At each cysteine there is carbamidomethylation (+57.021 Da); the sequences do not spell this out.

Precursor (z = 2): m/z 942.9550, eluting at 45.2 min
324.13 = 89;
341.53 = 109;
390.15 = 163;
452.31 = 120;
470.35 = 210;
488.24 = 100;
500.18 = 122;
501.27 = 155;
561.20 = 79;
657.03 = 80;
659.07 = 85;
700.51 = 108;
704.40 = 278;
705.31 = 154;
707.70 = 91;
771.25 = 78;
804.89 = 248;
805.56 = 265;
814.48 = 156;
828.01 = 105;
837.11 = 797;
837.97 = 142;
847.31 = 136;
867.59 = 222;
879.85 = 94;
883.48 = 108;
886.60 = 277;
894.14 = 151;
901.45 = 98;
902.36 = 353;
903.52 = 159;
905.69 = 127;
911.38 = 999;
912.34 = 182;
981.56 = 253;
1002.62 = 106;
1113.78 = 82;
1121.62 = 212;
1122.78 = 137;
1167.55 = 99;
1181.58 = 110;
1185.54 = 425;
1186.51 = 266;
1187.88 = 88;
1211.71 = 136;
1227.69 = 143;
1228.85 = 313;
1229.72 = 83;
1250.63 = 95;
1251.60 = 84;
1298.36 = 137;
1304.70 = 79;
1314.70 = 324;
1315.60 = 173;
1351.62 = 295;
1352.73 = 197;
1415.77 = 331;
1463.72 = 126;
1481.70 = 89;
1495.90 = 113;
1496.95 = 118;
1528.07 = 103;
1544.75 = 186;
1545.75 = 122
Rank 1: IVKETEGM(ox)NYWQGWK
Conf.: 99%
Modified residues: oxidation on M8
Calculated mass: 1883.8876 Da
Precursor error: +4.2 ppm
Bonds covered: 9 of 14
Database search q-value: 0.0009
Neutral mass: 1883.895 Da
Assignments: 837.11 -> y13++ | 1185.54 -> y9+ | 1415.77 -> y11+ | 1314.70 -> y10+ | 704.40 -> y5+ | 886.60 -> b8-H2O+ or y14++ | 1186.51 -> y9+ isotope | 981.56 -> y7+ | 867.59 -> y6+ | 470.35 -> b4+ | 1544.75 -> y12+ | 1315.60 -> y10+ isotope | 390.15 -> y3+ | 705.31 -> y5+ isotope | 1545.75 -> y12+ isotope | 452.31 -> b4-H2O+ | 1496.95 -> b12+ isotope | 1495.90 -> b12+ | 1181.58 -> b10+ | 341.53 -> b3+ | 700.51 -> b6+

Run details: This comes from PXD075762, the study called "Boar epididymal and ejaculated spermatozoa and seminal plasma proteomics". The sample is from Sus scrofa domesticus. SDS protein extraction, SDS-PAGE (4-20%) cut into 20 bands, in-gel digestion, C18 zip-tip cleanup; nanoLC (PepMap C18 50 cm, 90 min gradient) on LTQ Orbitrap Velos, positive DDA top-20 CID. Experimental condition: strain: Pietrain; material: ejaculated spermatozoa; health: mature fertile; fraction: gel band 16; extract: SDS extraction, SDS-PAGE in-gel tryptic digest. enzyme=trypsin. MS instrument: LTQ Orbitrap Velos | fragmentation: CID. Fragment masses are of low resolution, good to about 0.5 m/z.